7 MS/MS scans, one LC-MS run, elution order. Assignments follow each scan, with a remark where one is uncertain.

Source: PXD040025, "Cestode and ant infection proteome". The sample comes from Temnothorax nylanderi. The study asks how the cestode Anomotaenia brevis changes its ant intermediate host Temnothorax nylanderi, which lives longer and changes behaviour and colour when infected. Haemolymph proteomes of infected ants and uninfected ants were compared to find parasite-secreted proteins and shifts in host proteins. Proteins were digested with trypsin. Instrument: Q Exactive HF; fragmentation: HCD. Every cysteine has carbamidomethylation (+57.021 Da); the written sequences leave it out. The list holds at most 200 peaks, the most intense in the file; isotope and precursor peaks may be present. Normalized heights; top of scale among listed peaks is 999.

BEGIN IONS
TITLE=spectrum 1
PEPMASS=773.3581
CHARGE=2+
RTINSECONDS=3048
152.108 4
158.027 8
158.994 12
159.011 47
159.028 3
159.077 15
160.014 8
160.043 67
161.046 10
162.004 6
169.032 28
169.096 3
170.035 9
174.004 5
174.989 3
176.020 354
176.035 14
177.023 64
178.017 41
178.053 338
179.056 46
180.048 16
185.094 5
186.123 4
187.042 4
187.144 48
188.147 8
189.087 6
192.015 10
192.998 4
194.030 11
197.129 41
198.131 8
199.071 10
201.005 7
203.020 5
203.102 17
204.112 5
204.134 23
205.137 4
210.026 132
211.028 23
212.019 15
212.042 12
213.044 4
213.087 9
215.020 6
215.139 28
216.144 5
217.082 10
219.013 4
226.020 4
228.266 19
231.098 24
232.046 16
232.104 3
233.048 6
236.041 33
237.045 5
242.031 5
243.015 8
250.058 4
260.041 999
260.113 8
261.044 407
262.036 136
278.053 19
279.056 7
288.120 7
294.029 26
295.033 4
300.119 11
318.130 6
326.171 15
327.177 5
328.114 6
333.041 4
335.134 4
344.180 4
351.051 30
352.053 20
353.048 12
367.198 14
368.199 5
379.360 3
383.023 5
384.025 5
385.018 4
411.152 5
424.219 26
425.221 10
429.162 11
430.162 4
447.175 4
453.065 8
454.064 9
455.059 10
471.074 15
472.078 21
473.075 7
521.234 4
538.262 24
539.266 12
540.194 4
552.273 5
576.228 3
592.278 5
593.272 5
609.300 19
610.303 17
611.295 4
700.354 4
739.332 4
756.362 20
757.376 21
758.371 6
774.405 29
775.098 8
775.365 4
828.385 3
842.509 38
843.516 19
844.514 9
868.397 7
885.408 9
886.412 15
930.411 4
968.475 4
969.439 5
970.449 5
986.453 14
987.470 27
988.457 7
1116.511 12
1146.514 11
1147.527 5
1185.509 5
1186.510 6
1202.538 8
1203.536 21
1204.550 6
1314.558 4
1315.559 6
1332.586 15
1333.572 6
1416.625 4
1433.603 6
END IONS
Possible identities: not identified

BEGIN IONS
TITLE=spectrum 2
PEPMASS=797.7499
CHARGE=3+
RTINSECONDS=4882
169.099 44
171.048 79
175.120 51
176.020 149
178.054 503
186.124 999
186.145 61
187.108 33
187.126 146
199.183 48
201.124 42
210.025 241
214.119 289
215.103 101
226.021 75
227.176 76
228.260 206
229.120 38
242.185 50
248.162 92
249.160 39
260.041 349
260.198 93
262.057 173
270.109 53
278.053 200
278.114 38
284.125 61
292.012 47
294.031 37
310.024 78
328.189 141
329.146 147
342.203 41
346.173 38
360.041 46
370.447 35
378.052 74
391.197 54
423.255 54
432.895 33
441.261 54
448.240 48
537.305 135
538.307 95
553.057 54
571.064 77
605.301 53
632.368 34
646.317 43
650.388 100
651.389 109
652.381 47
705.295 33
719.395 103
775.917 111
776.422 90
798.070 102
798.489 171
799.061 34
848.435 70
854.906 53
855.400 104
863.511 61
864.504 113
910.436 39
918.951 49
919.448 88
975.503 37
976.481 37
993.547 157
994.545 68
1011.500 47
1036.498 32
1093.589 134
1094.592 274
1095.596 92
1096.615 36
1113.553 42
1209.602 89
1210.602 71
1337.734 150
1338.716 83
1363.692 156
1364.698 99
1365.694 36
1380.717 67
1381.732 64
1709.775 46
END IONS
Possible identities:
* VDILLKPQNCPTYESALAETK isolated at M+1 | fairly confident
Ions assigned:
b3+: 328.189
y15++ isotope: 855.400
y7+: 719.395
b2+: 215.103
y2+: 248.162
y11+: 1209.602
y16++ isotope: 919.448
y11+ isotope: 1210.602
y8+: 848.435
b4-H2O+: 423.255
y11++: 605.301
y15++: 854.906
y16++: 918.951
y4+: 448.240
y9+: 1011.500
b20-H2O++: 1113.553
y16-NH3++: 910.436
y17++: 975.503
y6+: 632.368
a2+: 187.108

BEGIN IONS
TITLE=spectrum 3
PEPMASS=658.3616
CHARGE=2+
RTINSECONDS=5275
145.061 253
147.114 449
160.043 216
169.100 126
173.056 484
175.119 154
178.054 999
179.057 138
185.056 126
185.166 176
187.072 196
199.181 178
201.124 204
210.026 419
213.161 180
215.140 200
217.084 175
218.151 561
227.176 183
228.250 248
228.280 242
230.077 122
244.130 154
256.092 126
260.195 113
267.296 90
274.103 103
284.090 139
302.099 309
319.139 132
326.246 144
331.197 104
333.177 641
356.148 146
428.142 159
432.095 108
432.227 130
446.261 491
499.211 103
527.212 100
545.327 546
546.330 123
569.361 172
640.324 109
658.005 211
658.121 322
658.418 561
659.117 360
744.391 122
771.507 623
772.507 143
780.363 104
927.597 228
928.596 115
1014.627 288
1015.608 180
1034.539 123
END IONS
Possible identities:
* DGESGVLIVLN(+0.98)AK | confident
Ions assigned:
y3+: 333.177
y7+: 771.507
y2+: 218.151
y5+: 545.327
y4+: 446.261
b2+: 173.056
y1+: 147.114
b3+: 302.099
y10+: 1014.627
a2+: 145.061
y9+: 927.597
y2-NH3+: 201.124
GE internal: 187.072
LI internal: 227.176
VL internal: 213.161
LI-CO internal: 199.181
VL-CO internal: 185.166
ES internal: 217.084
b5-H2O+: 428.142
SGV internal: 244.130
VLI internal: 326.246
y7+ isotope: 772.507
b3-H2O+: 284.090
y5+ isotope: 546.330
y9+ isotope: 928.596
a3+: 274.103
b6-H2O+: 527.212

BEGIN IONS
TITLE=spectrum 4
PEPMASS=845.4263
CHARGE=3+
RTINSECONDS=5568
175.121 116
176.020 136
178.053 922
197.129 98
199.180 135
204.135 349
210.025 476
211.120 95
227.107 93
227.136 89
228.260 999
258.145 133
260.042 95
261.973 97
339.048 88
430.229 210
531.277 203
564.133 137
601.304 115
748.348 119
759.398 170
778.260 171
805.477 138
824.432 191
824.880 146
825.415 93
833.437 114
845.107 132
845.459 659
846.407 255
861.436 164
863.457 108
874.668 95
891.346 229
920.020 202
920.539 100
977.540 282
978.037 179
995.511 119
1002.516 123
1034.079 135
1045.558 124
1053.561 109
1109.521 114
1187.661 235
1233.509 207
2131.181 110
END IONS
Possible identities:
* ARPEFM(+15.99)LPVNFYGHVIDTPEGK isolated at M+1 | fairly confident
Ions assigned:
y2+: 204.135
y4+: 430.229
y5+: 531.277
y7+: 759.398
b7+: 861.436
y9+: 995.511
b6+: 748.348
b5+: 601.304
a7+: 833.437
b2-NH3+: 211.120

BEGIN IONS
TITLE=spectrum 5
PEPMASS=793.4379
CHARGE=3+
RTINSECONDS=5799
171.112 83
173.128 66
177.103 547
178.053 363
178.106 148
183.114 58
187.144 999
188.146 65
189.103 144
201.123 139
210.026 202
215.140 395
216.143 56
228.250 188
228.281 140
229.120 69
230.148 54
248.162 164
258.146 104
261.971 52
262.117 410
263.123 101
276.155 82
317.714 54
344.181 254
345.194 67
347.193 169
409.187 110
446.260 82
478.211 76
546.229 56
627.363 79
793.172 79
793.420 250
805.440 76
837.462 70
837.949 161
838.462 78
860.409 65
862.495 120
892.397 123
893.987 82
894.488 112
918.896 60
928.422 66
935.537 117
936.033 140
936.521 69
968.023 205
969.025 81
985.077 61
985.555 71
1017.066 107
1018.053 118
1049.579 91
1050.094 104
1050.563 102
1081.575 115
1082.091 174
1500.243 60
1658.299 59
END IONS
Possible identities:
* TLEVFLLQDRPVVSSM(+15.99)VVAEK isolated at M+2 | fairly confident
Ions assigned:
a2+: 187.144
b2+: 215.140
b3+: 344.181
y3+: 347.193
y19++: 1081.575
y16++ isotope: 894.488
y18++: 1017.066
y2-H2O+: 258.146
y19-CH4SO++: 1049.579
y4+: 446.260
y2+: 276.155
y16++: 893.987
y15++: 837.462
a2+ isotope: 188.146
b2+ isotope: 216.143

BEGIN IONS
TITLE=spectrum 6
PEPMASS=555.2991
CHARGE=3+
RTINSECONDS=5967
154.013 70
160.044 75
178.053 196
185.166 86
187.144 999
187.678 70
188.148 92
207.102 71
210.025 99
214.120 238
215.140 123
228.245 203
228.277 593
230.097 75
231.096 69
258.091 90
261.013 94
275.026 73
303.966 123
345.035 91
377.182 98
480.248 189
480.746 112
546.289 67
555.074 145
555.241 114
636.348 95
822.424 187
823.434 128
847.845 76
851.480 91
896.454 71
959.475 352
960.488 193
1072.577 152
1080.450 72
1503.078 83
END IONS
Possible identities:
* TIVNYIHWNFISR isolated at M+1 | tentative
* TIVNYIHWNFLSR isolated at M+1 | tentative
The I/L forms fit the peaks equally well.
Ions assigned (best match):
a2+: 187.144
y7+: 959.475
VN internal: 214.120
y7++: 480.248
y6+: 822.424
y8+: 1072.577
y6+ isotope: 823.434
b2+: 215.140
y7++ isotope: 480.746
VNY internal: 377.182
y5+: 636.348
a2+ isotope: 188.148

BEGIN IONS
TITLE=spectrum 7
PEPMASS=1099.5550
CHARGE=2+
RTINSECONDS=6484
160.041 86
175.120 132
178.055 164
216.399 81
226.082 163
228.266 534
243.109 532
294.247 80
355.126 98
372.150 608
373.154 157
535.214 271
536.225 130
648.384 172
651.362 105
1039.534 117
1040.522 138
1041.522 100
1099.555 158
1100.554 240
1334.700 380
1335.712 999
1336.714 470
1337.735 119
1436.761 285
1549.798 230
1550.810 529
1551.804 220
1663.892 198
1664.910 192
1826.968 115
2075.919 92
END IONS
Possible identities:
* NQEYINTPVVFEDVNFIR isolated at M+1 | fairly confident
Ions assigned:
y11+ isotope: 1335.712
b3+: 372.150
b2+: 243.109
y13+ isotope: 1550.810
y11+ 2nd isotope: 1336.714
y11+: 1334.700
b4+: 535.214
y13+: 1549.798
y13+ 2nd isotope: 1551.804
y5+: 648.384
b2-NH3+: 226.082
b3+ isotope: 373.154
y1+: 175.120
y8+: 1039.534
b3-NH3+: 355.126